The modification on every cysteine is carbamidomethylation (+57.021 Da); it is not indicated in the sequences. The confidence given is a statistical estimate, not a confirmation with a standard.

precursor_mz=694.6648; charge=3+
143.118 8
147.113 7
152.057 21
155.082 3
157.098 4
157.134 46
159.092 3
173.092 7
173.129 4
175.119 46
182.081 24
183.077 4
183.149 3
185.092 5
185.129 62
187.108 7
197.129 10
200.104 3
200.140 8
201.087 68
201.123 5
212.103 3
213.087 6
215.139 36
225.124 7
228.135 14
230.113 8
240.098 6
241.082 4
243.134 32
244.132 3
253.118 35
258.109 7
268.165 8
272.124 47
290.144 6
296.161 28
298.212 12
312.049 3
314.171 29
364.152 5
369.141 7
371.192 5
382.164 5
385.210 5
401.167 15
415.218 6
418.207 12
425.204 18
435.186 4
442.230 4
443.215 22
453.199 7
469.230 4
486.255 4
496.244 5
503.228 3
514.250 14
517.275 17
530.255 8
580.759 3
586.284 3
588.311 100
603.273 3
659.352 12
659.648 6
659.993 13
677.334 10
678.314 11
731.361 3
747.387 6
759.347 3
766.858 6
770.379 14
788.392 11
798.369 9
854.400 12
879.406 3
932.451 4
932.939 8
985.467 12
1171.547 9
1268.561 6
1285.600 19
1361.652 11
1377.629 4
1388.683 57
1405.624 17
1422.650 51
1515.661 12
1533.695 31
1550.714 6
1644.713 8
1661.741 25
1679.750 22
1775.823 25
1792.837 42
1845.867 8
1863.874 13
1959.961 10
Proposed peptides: unassigned
Measured neutral mass: 2080.973 Da

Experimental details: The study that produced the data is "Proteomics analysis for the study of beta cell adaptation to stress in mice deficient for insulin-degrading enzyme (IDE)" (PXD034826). Sample species: Mus musculus. Sample details: strain: NOD; material: pancreatic islets. Proteins were proteolysed with trypsin. MS/MS acquired on timsTOF. Processing: isotope clusters collapsed and converted to charge 1; other peaks left as measured.